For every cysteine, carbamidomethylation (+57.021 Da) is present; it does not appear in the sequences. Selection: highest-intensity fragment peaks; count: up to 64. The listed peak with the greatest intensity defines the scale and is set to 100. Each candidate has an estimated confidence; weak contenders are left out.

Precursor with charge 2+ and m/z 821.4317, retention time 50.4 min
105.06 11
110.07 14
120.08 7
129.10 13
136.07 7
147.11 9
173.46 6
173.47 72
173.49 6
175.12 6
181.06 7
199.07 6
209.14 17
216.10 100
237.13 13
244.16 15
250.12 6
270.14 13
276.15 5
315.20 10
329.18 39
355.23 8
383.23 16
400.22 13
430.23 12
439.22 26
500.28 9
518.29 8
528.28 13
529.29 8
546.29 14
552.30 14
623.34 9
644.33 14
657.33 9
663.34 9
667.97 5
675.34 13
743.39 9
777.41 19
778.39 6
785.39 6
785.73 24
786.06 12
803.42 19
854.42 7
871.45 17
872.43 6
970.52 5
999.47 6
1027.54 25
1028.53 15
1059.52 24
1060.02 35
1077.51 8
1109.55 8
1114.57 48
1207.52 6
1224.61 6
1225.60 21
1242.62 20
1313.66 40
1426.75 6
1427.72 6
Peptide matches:
* SQIAQSGVQVDVDAPK (confidence 0.90)
Calculated mass: 1640.8370 Da | Mass error: +7.2 ppm | Explained intensity: 47% | Backbone bonds with an ion: 14 of 15 | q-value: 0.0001 | Protein: Type I cytoskeletal 18-like protein (ROHU_011715, A0A498L6M3) | Protein's organism: Labeo rohita | Measured neutral mass: 1640.849 Da | Order taken from the database: S1-Q2
Peak identities: y1-H2O at 129.10, y1 at 147.11, b2-NH3 at 199.07, b2 at 216.10, y2 at 244.16, y3 at 315.20, b3 at 329.18, b4 at 400.22, y4 at 430.23, a5 at 500.28, b5 at 528.28, y5 at 529.29, y6 at 644.33, y7 at 743.39, y8-NH3 at 854.42, y8 at 871.45, y9 at 970.52, y10 at 1027.54, y11 at 1114.57, y12-H2O at 1224.61, y12-NH3 at 1225.60, y12 at 1242.62, y13 at 1313.66, y14 at 1426.75

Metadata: Taxon: Labeo rohita. Proteomic comparison of intestine tissue of Labeo rohita (rohu) infected with Aeromonas hydrophila versus PBS-injected controls, sampled 48 hours after challenge. Label-free discovery proteomics on four pooled samples per group, with targeted SRM validation. Recorded for this sample: material: intestine tissue; treatment: vehicle (PBS injection); time: 48 hours post infection. Proteolytic enzyme: trypsin. The measurements used Orbitrap Fusion as the mass spectrometer and HCD for fragmentation.